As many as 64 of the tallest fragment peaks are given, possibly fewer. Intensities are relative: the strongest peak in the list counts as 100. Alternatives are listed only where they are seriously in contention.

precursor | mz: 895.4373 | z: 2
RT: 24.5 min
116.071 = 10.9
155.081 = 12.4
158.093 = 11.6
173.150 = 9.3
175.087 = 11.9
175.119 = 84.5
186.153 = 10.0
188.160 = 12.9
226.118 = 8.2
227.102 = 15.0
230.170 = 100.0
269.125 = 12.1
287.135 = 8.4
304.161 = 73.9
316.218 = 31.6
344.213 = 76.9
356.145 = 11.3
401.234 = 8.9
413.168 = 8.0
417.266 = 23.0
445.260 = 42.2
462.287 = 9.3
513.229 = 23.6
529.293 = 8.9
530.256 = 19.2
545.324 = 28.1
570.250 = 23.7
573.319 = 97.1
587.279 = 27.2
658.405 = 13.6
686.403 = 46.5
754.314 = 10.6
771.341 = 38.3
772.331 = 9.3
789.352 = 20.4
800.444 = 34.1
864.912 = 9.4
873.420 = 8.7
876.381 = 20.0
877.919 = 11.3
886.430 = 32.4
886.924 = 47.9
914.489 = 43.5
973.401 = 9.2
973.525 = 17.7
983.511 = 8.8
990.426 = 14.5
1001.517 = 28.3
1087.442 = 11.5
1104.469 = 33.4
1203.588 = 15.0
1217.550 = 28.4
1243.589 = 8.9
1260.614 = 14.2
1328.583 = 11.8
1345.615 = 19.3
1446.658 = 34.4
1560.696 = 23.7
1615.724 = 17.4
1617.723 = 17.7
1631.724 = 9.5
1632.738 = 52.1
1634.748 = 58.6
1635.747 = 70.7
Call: [+229.1629]-NTQINNSW[+15.9949]GPEER
Conf.: 0.90
Other possibilities: none close
Molecular formula: C72[13C]4H117N22[15N]O27
Precursor mass error: +0.4 ppm
Share of listed intensity explained: 77%
Bonds covered: 11 of 12
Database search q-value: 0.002
Ions assigned:
m/z 175.119: y(1)
m/z 304.161: y(2)
m/z 530.256: y(4)
m/z 587.279: y(5)
m/z 789.352: y(6)
m/z 876.381: y(7)
m/z 990.426: y(8)
m/z 1104.469: y(9)
m/z 1217.550: y(10)
m/z 1345.615: y(11)
m/z 1446.658: y(12)
m/z 344.213: b(1)
m/z 445.260: b(2)
m/z 573.319: b(3)
m/z 686.403: b(4)
m/z 800.444: b(5)
m/z 914.489: b(6)
m/z 1001.517: b(7)
m/z 1203.588: b(8)
m/z 1260.614: b(9)
m/z 158.093: y(1)-NH3
m/z 287.135: y(2)-NH3
m/z 513.229: y(4)-NH3
m/z 570.250: y(5)-NH3
m/z 771.341: y(6)-H2O
m/z 772.331: y(6)-NH3
m/z 973.401: y(8)-NH3
m/z 1087.442: y(9)-NH3
m/z 1328.583: y(11)-NH3
m/z 983.511: b(7)-H2O
m/z 1243.589: b(9)-NH3
m/z 316.218: a(1)
m/z 417.266: a(2)
m/z 545.324: a(3)
m/z 658.405: a(4)
m/z 973.525: a(7)
m/z 886.430: p-H2O²⁺
m/z 886.924: p-NH3²⁺
m/z 155.081: int(GP)
m/z 227.102: int(PE)
m/z 356.145: int(PEE)
m/z 413.168: int(GPEE)
m/z 230.170: cleaved tag

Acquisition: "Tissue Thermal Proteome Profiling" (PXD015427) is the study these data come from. The analysed material came from Rattus norvegicus. Proteolytic enzyme: trypsin. MS/MS on Q Exactive, fragmentation by HCD.